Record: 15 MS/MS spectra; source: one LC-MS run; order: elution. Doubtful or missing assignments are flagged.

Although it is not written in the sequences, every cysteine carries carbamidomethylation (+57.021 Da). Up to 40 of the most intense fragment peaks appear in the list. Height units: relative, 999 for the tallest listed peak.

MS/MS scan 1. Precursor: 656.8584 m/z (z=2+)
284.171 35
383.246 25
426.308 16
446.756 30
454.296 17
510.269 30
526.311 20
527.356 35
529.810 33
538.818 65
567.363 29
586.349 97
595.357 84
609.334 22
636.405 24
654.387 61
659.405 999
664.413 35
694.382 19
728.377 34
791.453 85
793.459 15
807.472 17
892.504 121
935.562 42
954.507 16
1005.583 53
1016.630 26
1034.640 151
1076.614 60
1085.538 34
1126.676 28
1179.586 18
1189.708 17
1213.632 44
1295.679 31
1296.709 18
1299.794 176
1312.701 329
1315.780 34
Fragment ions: 1312.701 is parent, 1213.632 is y10, 1085.538 is y9
Sequence: VKNDQLHFSPK 0.60 or other 0.40
Neutral mass: 1311.702 Da

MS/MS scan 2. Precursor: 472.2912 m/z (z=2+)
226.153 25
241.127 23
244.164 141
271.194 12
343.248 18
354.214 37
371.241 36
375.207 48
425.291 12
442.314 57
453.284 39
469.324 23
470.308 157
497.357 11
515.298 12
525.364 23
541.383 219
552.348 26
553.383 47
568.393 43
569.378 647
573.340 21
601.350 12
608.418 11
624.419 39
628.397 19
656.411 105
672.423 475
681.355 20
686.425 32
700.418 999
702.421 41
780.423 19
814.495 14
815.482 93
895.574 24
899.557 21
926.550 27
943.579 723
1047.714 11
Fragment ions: 700.418 is b6, 943.579 is parent, 569.378 is b5, 672.423 is a6, 541.383 is a5, 470.308 is b4, 244.164 is y2, 442.314 is a4, 375.207 is y3, 453.284 is b4-NH3, 354.214 is b3-NH3, 371.241 is b3, 686.425 is y6, 552.348 is b5-NH3, 226.153 is y2-H2O, 241.127 is b2-NH3, 573.340 is y5, 343.248 is a3
Sequence: TRIVVMPK 0.99
Formula: C42H78N12O10S | Bonds covered: 5 of 7 | Neutral mass: 942.568 Da | Stretches of unproven order: T1-R2, P7-K8

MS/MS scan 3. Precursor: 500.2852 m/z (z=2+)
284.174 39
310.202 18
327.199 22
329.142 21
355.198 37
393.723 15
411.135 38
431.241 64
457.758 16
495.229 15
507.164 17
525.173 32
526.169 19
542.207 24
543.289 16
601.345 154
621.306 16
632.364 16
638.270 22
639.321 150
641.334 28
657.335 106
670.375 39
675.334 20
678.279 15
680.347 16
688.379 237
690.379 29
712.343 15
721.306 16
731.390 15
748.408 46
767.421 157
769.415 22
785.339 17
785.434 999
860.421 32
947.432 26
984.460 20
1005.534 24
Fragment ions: 785.434 is y7, 688.379 is y6, 767.421 is y7-H2O, 601.345 is y5, 431.241 is y3, 670.375 is y6-H2O, 284.174 is y2, 355.198 is IPSG internal
Sequence: TIPSGIFHK 0.99
Formula: C47H74N12O12 | Bonds covered: 5 of 8 | Neutral mass: 998.556 Da | Stretches of unproven order: T1-I2, G5-I6, H8-K9

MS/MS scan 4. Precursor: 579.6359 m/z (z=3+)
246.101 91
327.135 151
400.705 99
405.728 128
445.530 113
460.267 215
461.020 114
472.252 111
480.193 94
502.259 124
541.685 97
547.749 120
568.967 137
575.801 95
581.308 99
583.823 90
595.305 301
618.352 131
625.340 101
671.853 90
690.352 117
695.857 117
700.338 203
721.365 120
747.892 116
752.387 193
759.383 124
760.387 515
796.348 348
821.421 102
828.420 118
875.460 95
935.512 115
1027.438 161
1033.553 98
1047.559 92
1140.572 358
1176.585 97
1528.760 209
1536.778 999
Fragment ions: 1536.778 is y13, 760.387 is y13-NH3(2+), 595.305 is y10(2+), 690.352 is y6, 472.252 is y4, 400.705 is y7-H2O(2+), 1176.585 is b10-H2O, 1047.559 is b9
Sequence: SISFLKENQFASHTK 0.90
Formula: C78H121N21O24 | Bonds covered: 4 of 14 | Neutral mass: 1735.886 Da | Stretches of unproven order: S1-I2, S3-L5, K6-Q9, F10-A11, S12-K15

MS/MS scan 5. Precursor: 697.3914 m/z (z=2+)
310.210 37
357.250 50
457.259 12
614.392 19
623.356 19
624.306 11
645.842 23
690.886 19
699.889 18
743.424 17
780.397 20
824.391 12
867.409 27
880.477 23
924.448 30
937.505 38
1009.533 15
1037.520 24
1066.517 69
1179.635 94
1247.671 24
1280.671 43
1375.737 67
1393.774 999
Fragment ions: 1179.635 is y11, 357.250 is y3, 1280.671 is y12, 937.505 is y9, 310.210 is b3-H2O, 924.448 is b9, 867.409 is b8, 1037.520 is b10, 1247.671 is b12, 880.477 is y8, 780.397 is b7, 614.392 is y6, 743.424 is y7, 457.259 is b4
Sequence: LTLEGHESGLPIK 0.99
Formula: C62H104N16O20 | Bonds covered: 10 of 12 | Neutral mass: 1392.768 Da | Stretches of unproven order: L3-E4, P11-I12

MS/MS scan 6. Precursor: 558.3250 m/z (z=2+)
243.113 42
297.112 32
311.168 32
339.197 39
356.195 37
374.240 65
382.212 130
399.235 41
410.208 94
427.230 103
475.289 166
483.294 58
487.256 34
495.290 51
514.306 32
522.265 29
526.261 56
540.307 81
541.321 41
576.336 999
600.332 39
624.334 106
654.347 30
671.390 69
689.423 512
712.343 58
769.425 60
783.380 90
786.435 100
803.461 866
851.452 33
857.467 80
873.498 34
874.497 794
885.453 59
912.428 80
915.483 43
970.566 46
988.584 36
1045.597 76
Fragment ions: 576.336 is y6, 803.461 is y8, 874.497 is y9, 689.423 is y7, 475.289 is y5, 624.334 is b7-NH3, 427.230 is b5, 786.435 is y8-NH3, 410.208 is b5-NH3, 540.307 is b6, 857.467 is y9-NH3, 374.240 is y4, 970.566 is y10-NH3, 399.235 is a5, 356.195 is GLAN internal
Sequence: AGLANITTGLGK 0.99
Formula: C48H86N14O16 | Bonds covered: 6 of 11 | Neutral mass: 1114.635 Da | Stretches of unproven order: A1-L3, G9-K12

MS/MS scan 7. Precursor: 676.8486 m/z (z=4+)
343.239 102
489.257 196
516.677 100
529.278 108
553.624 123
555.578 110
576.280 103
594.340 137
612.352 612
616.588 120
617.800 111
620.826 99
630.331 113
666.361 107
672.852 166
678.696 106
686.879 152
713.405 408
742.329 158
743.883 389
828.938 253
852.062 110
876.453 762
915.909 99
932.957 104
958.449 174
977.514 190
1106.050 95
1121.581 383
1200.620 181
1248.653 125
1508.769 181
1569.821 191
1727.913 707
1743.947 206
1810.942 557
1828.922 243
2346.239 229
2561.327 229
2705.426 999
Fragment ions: 876.453 is y7, 1727.913 is b15, 612.352 is y5, 1810.942 is b16-H2O, 713.405 is y6, 743.883 is b12(2+), 1121.581 is b9, 828.938 is b14(2+), 1828.922 is b16, 2346.239 is b20, 489.257 is y8(2+), 977.514 is y8, 1200.620 is y11-H2O, 594.340 is y5-H2O, 529.278 is b13(3+), 620.826 is b10-H2O(2+)
Sequence: NENRLPLFHHLDVAATYTPRPDK 0.90
Formula: C121H186N36O35 | Bonds covered: 9 of 22 | Neutral mass: 2703.365 Da | Stretches of unproven order: N1-H9, H10-D12, P19-R20, P21-K23

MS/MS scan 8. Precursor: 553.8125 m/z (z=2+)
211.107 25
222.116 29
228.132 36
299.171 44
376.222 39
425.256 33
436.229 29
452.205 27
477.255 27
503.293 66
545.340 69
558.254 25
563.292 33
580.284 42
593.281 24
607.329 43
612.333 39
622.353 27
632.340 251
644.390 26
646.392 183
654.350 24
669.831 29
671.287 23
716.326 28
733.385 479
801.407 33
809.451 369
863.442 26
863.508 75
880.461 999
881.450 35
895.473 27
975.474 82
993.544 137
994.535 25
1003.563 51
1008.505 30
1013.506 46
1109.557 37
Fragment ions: 880.461 is y7, 733.385 is y6, 632.340 is y5, 993.544 is y8, 503.293 is y4, 801.407 is b7-H2O, 863.442 is y7-NH3
Sequence: LLFTEQSIR 0.80 or LLFTEQSLR 0.15
Neutral mass: 1105.610 Da
Likely also present: NLAYTIGLSR, charge 2, m/z 554.31; its peaks: 299.171 is b3, 545.340 is y5, 646.392 is y6, 809.451 is y7

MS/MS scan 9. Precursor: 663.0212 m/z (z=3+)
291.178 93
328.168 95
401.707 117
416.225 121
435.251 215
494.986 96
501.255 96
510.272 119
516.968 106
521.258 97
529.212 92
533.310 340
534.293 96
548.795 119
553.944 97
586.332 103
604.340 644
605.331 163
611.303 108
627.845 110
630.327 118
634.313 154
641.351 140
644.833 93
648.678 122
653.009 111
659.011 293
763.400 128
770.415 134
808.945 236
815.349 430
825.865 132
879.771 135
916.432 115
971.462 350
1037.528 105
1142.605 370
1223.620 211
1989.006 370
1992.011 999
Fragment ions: 604.340 is y6, 533.310 is y5, 808.945 is y15(2+), 416.225 is y4-H2O, 627.845 is b12(2+), 611.303 is PEALEA internal, 586.332 is y6-H2O
Sequence: VAAEFPKTPEALEAVSTAR 0.60 or other 0.40
Neutral mass: 1986.042 Da

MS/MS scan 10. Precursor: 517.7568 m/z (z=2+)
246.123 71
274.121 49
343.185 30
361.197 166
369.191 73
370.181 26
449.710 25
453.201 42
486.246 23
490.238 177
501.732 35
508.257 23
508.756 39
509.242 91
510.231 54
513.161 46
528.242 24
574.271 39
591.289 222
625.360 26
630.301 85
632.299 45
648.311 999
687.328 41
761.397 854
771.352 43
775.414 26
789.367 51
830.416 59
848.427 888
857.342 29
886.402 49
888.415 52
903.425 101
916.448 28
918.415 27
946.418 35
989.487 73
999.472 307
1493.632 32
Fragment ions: 648.311 is y5, 848.427 is y7, 761.397 is y6, 591.289 is y4, 490.238 is y3, 361.197 is y2, 509.242 is parent-NH3(2+), 630.301 is y5-H2O, 369.191 is b3-H2O, 246.123 is a2, 830.416 is y7-H2O, 274.121 is b2, 574.271 is y4-NH3, 508.756 is parent-H2O(2+)
Sequence: WSIGTEWR 0.99
Formula: C48H67N13O13 | Bonds covered: 6 of 7 | Neutral mass: 1033.499 Da | Stretches of unproven order: W7-R8

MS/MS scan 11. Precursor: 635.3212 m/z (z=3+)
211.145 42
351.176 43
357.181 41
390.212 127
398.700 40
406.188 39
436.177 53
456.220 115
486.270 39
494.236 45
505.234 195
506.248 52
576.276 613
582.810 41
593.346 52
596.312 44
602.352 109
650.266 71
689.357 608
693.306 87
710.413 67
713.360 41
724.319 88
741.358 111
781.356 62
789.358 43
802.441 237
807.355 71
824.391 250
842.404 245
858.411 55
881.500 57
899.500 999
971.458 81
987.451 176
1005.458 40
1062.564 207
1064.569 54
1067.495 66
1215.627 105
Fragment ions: 899.500 is y8, 576.276 is y5, 689.357 is y6, 824.391 is b9-H2O, 842.404 is b9, 802.441 is y7, 1062.564 is y9, 505.234 is y4, 987.451 is b10-H2O, 390.212 is y3, 456.220 is b5, 741.358 is b8, 724.319 is b8-NH3, 881.500 is y8-H2O, 211.145 is PI internal, 713.360 is a8, 357.181 is GGIE internal, 1005.458 is b10
Sequence: NNGGIEGVTYPILADTNR 0.99
Formula: C81H130N24O29 | Bonds covered: 9 of 17 | Neutral mass: 1902.942 Da | Stretches of unproven order: N1-I5, E6-V8, T16-R18

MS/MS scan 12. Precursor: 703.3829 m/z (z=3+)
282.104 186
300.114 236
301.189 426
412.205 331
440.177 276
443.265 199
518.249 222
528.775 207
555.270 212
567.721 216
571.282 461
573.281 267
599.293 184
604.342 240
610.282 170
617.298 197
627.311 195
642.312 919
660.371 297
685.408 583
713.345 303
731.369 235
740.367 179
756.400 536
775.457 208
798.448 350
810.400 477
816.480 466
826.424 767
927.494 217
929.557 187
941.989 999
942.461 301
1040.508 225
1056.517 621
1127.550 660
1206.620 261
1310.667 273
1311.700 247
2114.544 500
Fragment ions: 301.189 is y3, 1311.700 is y13, 927.494 is y9, 528.775 is y10(2+), 443.265 is y5
Sequence: LIPSDISAALAEQNIEAAPGK 0.90
Formula: C92H154N24O32 | Bonds covered: 5 of 20 | Neutral mass: 2107.127 Da | Stretches of unproven order: L1-A8, A9-A11, Q13-E16, P19-K21

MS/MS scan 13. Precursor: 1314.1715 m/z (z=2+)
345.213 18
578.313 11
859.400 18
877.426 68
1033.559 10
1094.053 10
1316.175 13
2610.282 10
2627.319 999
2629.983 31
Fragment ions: 2627.319 is parent, 877.426 is b8, 345.213 is y3, 1033.559 is y10
Sequence: LTDIYGDVPYSEAGLGFSQGIVTPK 0.60 or other 0.40
Neutral mass: 2626.328 Da

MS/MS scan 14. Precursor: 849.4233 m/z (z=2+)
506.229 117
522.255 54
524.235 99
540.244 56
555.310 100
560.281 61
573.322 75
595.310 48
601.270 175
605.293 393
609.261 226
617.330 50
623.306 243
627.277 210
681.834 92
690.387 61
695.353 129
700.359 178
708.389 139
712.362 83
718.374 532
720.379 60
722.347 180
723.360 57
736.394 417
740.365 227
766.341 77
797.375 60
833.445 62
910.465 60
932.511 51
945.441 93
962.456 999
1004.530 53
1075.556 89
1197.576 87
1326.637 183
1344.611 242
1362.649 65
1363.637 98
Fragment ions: 962.456 is y10, 718.374 is b7-H2O, 736.394 is b7, 605.293 is b6-H2O, 623.306 is b6, 506.229 is b5-H2O, 524.235 is b5, 945.441 is y10-NH3, 1075.556 is y11, 766.341 is y8, 1362.649 is b14, 833.445 is b8, 540.244 is PVDGGN internal, 932.511 is b9, 595.310 is a6
Sequence: YTTGTVLPVDGGNSIGF 0.90
Formula: C76H116N18O26 | Bonds covered: 6 of 16 | Neutral mass: 1696.832 Da | Stretches of unproven order: Y1-T5, D10-S14, I15-F17

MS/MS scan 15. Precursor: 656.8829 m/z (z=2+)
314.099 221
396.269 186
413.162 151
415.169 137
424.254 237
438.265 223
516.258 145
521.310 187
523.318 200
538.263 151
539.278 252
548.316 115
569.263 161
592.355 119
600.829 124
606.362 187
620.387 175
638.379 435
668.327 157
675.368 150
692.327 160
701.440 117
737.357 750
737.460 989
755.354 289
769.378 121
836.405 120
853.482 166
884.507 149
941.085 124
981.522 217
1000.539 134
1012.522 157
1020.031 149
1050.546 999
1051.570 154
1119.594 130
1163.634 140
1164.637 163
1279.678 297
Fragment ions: 1050.546 is b10-H2O, 737.460 is b7, 638.379 is b6, 424.254 is PNLV internal, 981.522 is b9, 620.387 is b6-H2O, 1164.637 is b11-NH3, 668.327 is PNLVDE internal, 675.368 is y6, 1163.634 is b11-H2O
Sequence: VTLPNLVDESLL 0.90
Formula: C59H101N13O20 | Bonds covered: 3 of 11 | Neutral mass: 1311.751 Da | Stretches of unproven order: V1-L6, D8-E9, S10-L12

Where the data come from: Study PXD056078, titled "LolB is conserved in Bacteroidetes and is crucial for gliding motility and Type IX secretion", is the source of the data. Organism of origin: Flavobacterium johnsoniae. Proteins were digested with trypsin. Recorded on timsTOF Pro.